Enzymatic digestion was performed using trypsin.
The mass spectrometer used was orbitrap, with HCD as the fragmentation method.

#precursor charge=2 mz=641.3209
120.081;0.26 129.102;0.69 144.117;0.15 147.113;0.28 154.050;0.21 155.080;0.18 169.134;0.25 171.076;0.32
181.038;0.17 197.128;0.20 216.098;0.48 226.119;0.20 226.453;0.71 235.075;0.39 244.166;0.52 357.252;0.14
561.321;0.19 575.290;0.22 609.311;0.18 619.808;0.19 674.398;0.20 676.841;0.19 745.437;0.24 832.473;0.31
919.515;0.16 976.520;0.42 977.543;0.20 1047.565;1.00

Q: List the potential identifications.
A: SM(+15.99)AGSSALMLAAR (prob. 0.99)

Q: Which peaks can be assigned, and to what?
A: 1047.565 y11, 216.098 int AGS, 976.520 y10, 235.075 b2, 171.076 b2-CH4SO, 832.473 y8, 745.437 y7, 674.398 y6, 561.321 y5, 919.515 y9

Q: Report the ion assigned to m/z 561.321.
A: Peak m/z 561.321 -> y5: the last 5 residues (MLAAR), charge 1+.

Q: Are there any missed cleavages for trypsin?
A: None were missed.

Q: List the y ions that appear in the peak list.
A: y5, y6, y7, y8, y9, y10 and y11.

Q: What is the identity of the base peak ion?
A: The signal at m/z 1047.565 corresponds to y11, namely the last 11 residues (AGSSALMLAAR), charge 1+.